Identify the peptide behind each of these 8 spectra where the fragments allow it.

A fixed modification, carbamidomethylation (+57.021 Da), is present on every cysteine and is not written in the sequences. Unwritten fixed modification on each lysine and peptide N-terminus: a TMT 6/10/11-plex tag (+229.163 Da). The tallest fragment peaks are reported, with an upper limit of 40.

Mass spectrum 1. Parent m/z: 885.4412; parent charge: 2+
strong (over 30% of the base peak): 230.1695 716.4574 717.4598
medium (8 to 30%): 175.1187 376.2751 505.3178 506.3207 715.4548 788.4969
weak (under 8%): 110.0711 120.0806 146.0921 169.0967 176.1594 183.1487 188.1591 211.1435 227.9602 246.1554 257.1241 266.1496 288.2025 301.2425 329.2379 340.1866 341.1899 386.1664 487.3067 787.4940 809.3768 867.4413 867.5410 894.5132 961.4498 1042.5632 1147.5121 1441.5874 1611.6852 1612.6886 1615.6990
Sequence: TADDEDAGVLEHLR - uncertain, 60%
Peak labels: 110.0711 -> imm. H, 175.1187 -> y1, 230.1695 -> whole tag, 288.2025 -> y2, 894.5132 -> y8

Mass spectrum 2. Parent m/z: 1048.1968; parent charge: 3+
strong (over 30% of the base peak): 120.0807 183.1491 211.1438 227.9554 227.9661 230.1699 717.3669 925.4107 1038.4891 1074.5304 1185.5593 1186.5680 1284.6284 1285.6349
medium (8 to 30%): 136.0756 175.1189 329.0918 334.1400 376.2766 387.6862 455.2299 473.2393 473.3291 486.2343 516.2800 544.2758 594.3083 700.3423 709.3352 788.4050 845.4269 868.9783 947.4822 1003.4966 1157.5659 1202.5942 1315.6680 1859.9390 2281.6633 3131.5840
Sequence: SNYDTDLFVPLFDAIQAGTGAPPYQGR - secure, 99%
Precursor mass error: +2.4 ppm
Order not shown by the fragments: S1-Y3, T5-D6, P10-A14, G18-T19, P22-G26
Peak labels: 120.0807 -> imm. F, 136.0756 -> imm. Y, 175.1189 -> y1, 183.1491 -> int PL-CO, 211.1438 -> int PL, 230.1699 -> whole tag, 334.1400 -> int FDA, 473.2393 -> int PLFD, 486.2343 -> int PPYQ, 544.2758 -> int PLFDA, 594.3083 -> b3, 700.3423 -> y6-NH3, 709.3352 -> b4, 717.3669 -> y6, 788.4050 -> y7, 845.4269 -> y8, 925.4107 -> b6, 1003.4966 -> y10, 1038.4891 -> b7, 1074.5304 -> y11, 1157.5659 -> a8, 1185.5593 -> b8, 1186.5680 -> b8 M+1, 1202.5942 -> y12, 1284.6284 -> b9, 1285.6349 -> b9 M+1, 1315.6680 -> y13

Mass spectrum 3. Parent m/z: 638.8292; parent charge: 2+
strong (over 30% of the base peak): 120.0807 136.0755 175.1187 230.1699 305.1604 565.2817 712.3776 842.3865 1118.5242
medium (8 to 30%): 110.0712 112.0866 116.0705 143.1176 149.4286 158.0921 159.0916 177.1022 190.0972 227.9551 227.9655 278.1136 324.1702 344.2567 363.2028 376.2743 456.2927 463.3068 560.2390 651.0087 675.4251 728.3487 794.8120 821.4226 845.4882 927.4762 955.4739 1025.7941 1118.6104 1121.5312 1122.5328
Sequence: GYDYGGIFR - secure, 98%
Precursor mass error: -1.0 ppm
Order not shown by the fragments: G1-D3
Peak labels: 112.0866 -> imm. R-NH3, 120.0807 -> imm. F, 136.0755 -> imm. Y, 158.0921 -> y1-NH3, 175.1187 -> y1, 230.1699 -> whole tag, 278.1136 -> int YGG, 305.1604 -> y2-NH3, 565.2817 -> b3, 712.3776 -> y6, 728.3487 -> b4, 842.3865 -> b6, 927.4762 -> a7, 955.4739 -> b7

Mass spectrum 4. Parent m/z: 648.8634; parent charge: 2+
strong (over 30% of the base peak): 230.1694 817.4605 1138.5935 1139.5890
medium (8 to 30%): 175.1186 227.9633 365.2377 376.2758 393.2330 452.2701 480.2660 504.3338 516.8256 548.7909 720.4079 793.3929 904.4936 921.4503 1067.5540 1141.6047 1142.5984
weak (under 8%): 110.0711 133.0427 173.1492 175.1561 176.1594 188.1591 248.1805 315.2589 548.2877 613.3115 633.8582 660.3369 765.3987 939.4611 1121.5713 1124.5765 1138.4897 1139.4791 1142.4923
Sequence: YSPSEQK - secure, 99%
Precursor mass error: -0.4 ppm
Order not shown by the fragments: S4-E5
Peak labels: 230.1694 -> whole tag, 365.2377 -> a1, 376.2758 -> y1, 393.2330 -> b1, 452.2701 -> a2, 480.2660 -> b2, 504.3338 -> y2, 720.4079 -> y4, 765.3987 -> a5, 793.3929 -> b5, 817.4605 -> y5, 904.4936 -> y6, 921.4503 -> b6

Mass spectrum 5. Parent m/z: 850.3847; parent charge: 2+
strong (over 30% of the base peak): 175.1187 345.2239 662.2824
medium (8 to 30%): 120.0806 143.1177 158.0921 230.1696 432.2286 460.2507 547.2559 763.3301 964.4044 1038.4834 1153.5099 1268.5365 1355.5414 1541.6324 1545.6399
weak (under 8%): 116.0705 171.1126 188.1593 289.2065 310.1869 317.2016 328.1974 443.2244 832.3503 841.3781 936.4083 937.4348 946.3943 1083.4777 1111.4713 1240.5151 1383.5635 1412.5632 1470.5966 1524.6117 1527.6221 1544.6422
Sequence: SDDDTSNFEDGIR - secure, 99%
Precursor mass error: +0.7 ppm
Organism: Drosophila melanogaster
Order not shown by the fragments: S6-N7
Peak labels: 120.0806 -> imm. F, 143.1177 -> int GI-CO, 158.0921 -> y1-NH3, 171.1126 -> int GI, 175.1187 -> y1, 230.1696 -> whole tag, 289.2065 -> a1, 317.2016 -> b1, 328.1974 -> y3-NH3, 345.2239 -> y3, 432.2286 -> b2, 443.2244 -> y4-NH3, 460.2507 -> y4, 547.2559 -> b3, 662.2824 -> b4, 763.3301 -> b5, 832.3503 -> b6-H2O, 841.3781 -> precursor-H2O++, 936.4083 -> a7, 937.4348 -> y8, 946.3943 -> b7-H2O, 964.4044 -> b7, 1038.4834 -> y9, 1083.4777 -> a8, 1111.4713 -> b8, 1153.5099 -> y10, 1240.5151 -> b9, 1268.5365 -> y11, 1355.5414 -> b10, 1383.5635 -> y12, 1412.5632 -> b11

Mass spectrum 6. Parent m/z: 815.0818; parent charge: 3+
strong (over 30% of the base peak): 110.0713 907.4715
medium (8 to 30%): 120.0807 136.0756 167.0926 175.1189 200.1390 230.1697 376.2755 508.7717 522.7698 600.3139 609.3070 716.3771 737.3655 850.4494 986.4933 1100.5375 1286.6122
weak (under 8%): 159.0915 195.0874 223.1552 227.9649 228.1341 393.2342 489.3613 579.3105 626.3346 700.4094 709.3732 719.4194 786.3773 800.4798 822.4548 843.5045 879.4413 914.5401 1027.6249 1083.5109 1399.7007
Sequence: YTDQLGHLWNSLADYYVR - secure, 99%
Precursor mass error: +2.6 ppm
Organism: Drosophila melanogaster
Order not shown by the fragments: T2-D3, S11-L12, A13-D14, Y15-V17
Peak labels: 110.0713 -> imm. H, 136.0756 -> imm. Y, 159.0915 -> imm. W, 167.0926 -> int GH-CO, 175.1189 -> y1, 195.0874 -> int GH, 230.1697 -> whole tag, 393.2342 -> b1, 522.7698 -> b7++, 579.3105 -> b8++, 600.3139 -> y4, 609.3070 -> b3, 709.3732 -> a4, 737.3655 -> b4, 786.3773 -> y6, 822.4548 -> a5, 850.4494 -> b5, 907.4715 -> b6, 986.4933 -> y8, 1083.5109 -> y9-NH3, 1100.5375 -> y9, 1286.6122 -> y10, 1399.7007 -> y11

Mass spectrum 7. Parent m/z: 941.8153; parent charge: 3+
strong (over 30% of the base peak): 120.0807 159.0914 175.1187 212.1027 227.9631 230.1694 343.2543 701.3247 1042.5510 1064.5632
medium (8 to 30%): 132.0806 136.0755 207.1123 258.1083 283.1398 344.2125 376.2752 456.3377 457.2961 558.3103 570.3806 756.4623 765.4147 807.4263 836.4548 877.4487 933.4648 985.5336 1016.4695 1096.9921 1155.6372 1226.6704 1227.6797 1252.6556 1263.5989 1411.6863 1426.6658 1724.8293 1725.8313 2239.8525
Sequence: ILNWNDGIAWPNALSIDYFTDR - secure, 99%
Precursor mass error: +0.4 ppm
Organism: Drosophila melanogaster
Order not shown by the fragments: N5-D6, P11-L14, S15-D17, Y18-D21
Peak labels: 120.0807 -> imm. F, 136.0755 -> imm. Y, 159.0914 -> imm. W, 175.1187 -> y1, 212.1027 -> int PN, 230.1694 -> whole tag, 283.1398 -> int PNA, 343.2543 -> b1, 456.3377 -> b2, 570.3806 -> b3, 701.3247 -> y5, 756.4623 -> b4, 985.5336 -> b6, 1016.4695 -> y8, 1042.5510 -> b7, 1155.6372 -> b8, 1226.6704 -> b9, 1227.6797 -> b9 M+1, 1411.6863 -> y12

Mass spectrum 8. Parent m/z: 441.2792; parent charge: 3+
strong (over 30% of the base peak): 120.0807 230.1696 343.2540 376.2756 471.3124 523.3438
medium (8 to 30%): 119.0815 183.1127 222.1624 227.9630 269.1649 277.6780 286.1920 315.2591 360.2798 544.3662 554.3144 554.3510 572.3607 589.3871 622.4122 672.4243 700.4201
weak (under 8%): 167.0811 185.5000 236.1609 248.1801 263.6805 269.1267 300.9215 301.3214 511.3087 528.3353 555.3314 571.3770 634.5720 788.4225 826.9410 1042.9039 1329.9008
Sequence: LQTQVFK - secure, 99%
Precursor mass error: -1.0 ppm
Organism: Drosophila melanogaster
Order not shown by the fragments: none
Peak labels: 120.0807 -> imm. F, 230.1696 -> whole tag, 315.2591 -> a1, 343.2540 -> b1, 376.2756 -> y1, 471.3124 -> b2, 523.3438 -> y2, 544.3662 -> a3, 554.3510 -> b3-H2O, 555.3314 -> b3-NH3, 572.3607 -> b3, 622.4122 -> y3, 672.4243 -> a4, 700.4201 -> b4

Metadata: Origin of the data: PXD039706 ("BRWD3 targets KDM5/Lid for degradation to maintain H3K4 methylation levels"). The biological material was derived from Drosophila melanogaster. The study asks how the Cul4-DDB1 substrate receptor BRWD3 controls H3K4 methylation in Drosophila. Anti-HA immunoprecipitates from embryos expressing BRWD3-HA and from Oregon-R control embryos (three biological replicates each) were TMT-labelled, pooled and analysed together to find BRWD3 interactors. Sample conditions: material: embryos; time: 18-24 h after egg laying; extract: anti-HA immunoprecipitation; mixed conditions: BRWD3-HA IP and Oregon-R control IP, 3 replicates each. Proteolysis: trypsin. Instrument used: Orbitrap Fusion. Fragmentation used: HCD.